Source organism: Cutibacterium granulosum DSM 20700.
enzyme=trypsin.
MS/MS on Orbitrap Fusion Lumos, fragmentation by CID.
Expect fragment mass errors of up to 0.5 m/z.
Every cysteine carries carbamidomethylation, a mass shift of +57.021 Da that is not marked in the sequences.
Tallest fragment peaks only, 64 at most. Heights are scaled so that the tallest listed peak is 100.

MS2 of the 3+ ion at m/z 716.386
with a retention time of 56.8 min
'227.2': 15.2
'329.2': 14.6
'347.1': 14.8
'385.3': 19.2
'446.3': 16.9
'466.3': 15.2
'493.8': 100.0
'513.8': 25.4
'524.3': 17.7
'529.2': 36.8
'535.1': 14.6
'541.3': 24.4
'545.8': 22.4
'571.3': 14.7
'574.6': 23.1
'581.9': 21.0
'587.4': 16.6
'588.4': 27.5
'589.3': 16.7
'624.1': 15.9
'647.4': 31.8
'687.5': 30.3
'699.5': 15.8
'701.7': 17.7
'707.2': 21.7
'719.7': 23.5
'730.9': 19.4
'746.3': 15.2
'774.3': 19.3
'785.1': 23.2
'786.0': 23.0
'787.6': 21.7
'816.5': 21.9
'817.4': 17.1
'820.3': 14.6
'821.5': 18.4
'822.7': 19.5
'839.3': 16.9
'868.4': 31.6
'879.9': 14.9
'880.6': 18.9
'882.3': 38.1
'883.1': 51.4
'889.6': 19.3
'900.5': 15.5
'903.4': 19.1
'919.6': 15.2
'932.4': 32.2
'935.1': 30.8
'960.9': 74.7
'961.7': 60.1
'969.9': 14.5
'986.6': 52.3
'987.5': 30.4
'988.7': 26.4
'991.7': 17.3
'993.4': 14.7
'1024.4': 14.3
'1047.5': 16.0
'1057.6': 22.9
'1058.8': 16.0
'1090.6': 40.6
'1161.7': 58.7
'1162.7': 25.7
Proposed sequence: LLDAGADVHVVAPN(+0.98)SGIQLTR (very strong, 98%)
Calculated monoisotopic mass: 2146.1382 Da | Bonds covered: 10 of 20 | Neutral mass: 2146.136 Da | Residues the ladder does not order: G5-A6, D7-V10, N14-S15, G16-Q18, L19-R21
Identified fragments: 687.5: y6; 889.6: y8 +N(+0.98)S; 986.6: y9 +P; 493.8: y9++; 1057.6: y10 +A; 529.2: y10++; 868.4: y17++; 903.4: y18++ +A; 960.9: y19++ +D; 227.2: b2 +LL; 541.3: b6; 991.7: b10; 1090.6: b11 +V; 545.8: b11++; 1161.7: b12 +A; 730.9: b15++ +PN(+0.98)S; 879.9: b18++ +GIQ; 385.3: a4; 987.5: y9 isotope; 1058.8: y10 isotope; 1162.7: b12 isotope